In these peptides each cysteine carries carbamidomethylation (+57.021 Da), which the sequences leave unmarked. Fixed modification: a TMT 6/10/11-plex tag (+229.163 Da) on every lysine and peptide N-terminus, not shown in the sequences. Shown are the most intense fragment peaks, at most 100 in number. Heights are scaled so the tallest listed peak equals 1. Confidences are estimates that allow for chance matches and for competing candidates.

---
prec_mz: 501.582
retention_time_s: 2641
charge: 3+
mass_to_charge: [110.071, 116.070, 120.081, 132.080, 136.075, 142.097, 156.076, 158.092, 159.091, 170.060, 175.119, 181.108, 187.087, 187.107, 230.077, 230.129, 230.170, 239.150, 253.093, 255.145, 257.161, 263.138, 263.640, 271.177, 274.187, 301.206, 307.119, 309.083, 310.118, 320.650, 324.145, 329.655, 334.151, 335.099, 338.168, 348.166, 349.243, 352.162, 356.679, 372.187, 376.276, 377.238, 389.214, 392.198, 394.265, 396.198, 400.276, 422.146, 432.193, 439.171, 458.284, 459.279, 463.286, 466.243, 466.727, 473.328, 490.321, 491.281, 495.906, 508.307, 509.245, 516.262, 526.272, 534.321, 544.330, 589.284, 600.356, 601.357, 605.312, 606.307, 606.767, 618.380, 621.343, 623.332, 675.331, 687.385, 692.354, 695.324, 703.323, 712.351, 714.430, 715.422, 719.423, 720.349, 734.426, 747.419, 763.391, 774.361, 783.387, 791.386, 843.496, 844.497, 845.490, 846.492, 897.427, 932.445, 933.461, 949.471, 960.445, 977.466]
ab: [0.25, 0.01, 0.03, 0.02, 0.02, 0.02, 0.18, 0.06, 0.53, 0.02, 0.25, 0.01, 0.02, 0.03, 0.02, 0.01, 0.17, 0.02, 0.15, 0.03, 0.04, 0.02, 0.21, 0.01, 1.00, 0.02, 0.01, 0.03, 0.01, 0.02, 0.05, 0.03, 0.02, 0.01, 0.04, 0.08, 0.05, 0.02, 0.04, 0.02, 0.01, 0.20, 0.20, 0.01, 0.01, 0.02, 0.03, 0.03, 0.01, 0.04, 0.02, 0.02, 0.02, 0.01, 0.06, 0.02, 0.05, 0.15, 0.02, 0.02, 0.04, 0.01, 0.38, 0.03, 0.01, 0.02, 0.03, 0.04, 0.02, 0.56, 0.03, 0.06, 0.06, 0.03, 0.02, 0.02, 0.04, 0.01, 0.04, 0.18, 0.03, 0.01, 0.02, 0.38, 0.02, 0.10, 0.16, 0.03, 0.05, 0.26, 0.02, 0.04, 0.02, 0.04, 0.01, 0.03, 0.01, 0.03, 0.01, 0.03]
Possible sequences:
#1 FNDNAWHDVR, 0.99
Modified residues: only the fixed ones
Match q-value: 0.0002
Order taken from the database: none
Annotated peaks:
- y2, 274.187
- b3, 606.307
- imm(W), 159.091
- b4, 720.349
- y4, 526.272
- b5, 791.386
- y1, 175.119
- imm(H), 110.071
- y4++, 263.640
- b1, 377.238
- y3, 389.214
- y5, 712.351
- tag ion, 230.170
- a5, 763.391
- b2, 491.281
- internal HD, 253.093
- y5-NH3++, 348.166
- y1-NH3, 158.092
- a1, 349.243
- y6, 783.387
- internal WH, 324.145
- a4, 692.354
- y2-NH3, 257.161
- b4-NH3, 703.323
- y4-NH3, 509.245
- internal WHD, 439.171
- y5++, 356.679
- b5-NH3, 774.361
- a6, 949.471
- imm(F), 120.081
- b8-NH3++, 606.767
- b6, 977.466
- internal HDV, 352.162
- internal ND, 230.077
- y3-NH3, 372.187
- precursor-NH3+++, 495.906
- b3-NH3, 589.284
- a2, 463.286
- y7, 897.427
- y5-NH3, 695.324
- b6-NH3, 960.445
- y6++, 392.198

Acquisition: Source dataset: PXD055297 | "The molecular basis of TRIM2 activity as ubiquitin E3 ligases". Species listed for the study: Homo sapiens and Mus musculus. Recorded for this sample: method: TMT isobaric labelling, high pH reversed-phase fractionation, nanoLC-MS/MS DDA; fraction: fraction 10. The enzyme used for digestion was trypsin. The fragments were produced by HCD.